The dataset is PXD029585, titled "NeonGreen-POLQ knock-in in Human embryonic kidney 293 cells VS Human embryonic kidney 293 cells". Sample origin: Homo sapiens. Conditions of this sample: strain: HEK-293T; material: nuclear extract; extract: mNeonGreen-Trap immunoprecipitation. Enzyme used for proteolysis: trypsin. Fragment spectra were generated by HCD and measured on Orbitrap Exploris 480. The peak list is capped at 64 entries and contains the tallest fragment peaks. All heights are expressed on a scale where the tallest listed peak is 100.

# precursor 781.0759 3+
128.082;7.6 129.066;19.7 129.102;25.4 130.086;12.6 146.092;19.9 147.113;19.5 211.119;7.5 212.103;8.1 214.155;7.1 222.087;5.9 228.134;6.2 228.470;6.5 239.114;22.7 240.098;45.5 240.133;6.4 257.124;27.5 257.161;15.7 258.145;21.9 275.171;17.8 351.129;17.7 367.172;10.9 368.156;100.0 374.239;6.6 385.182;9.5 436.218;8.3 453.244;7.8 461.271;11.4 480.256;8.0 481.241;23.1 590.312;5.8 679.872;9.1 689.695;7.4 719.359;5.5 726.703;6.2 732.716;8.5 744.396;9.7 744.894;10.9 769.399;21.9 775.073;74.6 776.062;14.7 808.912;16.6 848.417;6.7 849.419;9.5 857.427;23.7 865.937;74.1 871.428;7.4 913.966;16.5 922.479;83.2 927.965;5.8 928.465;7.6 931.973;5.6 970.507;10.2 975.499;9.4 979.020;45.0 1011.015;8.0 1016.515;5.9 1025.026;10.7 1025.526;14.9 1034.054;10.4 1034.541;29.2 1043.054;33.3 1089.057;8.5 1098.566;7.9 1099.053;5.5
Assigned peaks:
y1 +K	147.113
y2 +Q	275.171
y3 +V	374.239
y4 +S	461.271
y5 +E	590.312
y6 +E	719.359
y11(2+)	679.872
y12(2+) +E	744.396
y13(2+) +E	808.912
y14(2+) +N	865.937
y15(2+) +L	922.479
y16(2+) +L	979.020
y17(2+) +Q	1043.054
b2 +QQ	257.124
b3 +Q	385.182
y1-H2O	129.102
y1-NH3	130.086
y2-H2O	257.161
y2-NH3	258.145
y14-NH3(2+)	857.427
y15-NH3(2+)	913.966
y16-NH3(2+)	970.507
y17-H2O(2+)	1034.054
y17-NH3(2+)	1034.541
y18-NH3(2+)	1098.566
b2-H2O	239.114
b2-NH3	240.098
b3-H2O	367.172
b3-NH3	368.156
b4-H2O	480.256
b4-NH3	481.241
b15-H2O(2+)	931.973
b17-H2O(2+)	1025.026
b18-H2O(2+)	1089.057
prec-H2O(3+)	775.073
internal LN	228.134
y12(2+) iso1	744.894
b17-H2O(2+) iso1	1025.526
Top candidate: QQQLLNEENLRKQEESVQK (prob. 0.99)
Calculated mass: 2340.2034 Da
Error: +1.1 ppm
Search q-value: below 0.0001